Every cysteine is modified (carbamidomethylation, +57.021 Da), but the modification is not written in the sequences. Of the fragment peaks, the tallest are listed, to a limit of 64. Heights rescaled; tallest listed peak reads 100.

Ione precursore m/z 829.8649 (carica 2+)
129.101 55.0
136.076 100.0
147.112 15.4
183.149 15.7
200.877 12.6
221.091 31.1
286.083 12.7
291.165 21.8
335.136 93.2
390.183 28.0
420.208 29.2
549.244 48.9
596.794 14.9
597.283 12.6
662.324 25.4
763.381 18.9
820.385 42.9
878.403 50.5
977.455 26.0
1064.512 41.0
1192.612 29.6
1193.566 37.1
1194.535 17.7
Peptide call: YGNMESVDTIEEGSK
Assignment confidence: very high
Mods: none | Matched intensity: 74% | Source protein: Penicillin-binding protein 2B (penA, P0A3M5) | Protein positions: 290-304
Peak assignments: 136.076 [Imm-Y], 335.136 [b3+], 129.101 [y1-H2O+], 878.403 [y8+], 549.244 [y5+], 1064.512 [y10+], 1193.566 [y11+], 221.091 [b2+], 420.208 [y4+], 662.324 [y6+], 291.165 [y3+], 763.381 [y7+], 147.112 [y1+], 597.283 [y11++]

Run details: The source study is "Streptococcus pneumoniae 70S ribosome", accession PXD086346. The sample was prepared from Streptococcus pneumoniae TIGR4. Conditions of this sample: strain: TIGR4; material: purified 70S ribosome; extract: in-gel trypsin digest, three gel slices. The protease used was trypsin. The data come from Q Exactive HF.